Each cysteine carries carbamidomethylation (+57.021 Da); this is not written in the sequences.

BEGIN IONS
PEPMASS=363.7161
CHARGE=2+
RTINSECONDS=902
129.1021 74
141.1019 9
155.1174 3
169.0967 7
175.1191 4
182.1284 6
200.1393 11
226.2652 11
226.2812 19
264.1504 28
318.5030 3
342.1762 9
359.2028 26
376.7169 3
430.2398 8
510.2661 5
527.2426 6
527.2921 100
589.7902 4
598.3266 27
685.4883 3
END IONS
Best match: KAPAPSR, 99%
PTMs: none
Elemental formula: C31H55N11O9
Calculated monoisotopic mass: 725.4184 Da
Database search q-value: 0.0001
From protein: Uncharacterized protein (CHLRE_03g179800v5, A8IDH9)
Residues: 78-84
Order not shown by the fragments: P5-S6
Fragment matches: {"141.1019": "internal AP-CO", "169.0967": "internal AP", "175.1191": "y1", "182.1284": "b2-H2O", "200.1393": "b2", "264.1504": "y5(2+)", "342.1762": "y3-NH3", "359.2028": "y3", "430.2398": "y4", "510.2661": "y5-NH3", "527.2921": "y5", "598.3266": "y6"}

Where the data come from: Species listed for the study: Synechocystis sp. PCC 6803 and Chlamydomonas reinhardtii. Conditions of this sample: extract: co-immunoprecipitation eluate, in-gel trypsin digest. For digestion, trypsin was used. Which fragmentation method? HCD.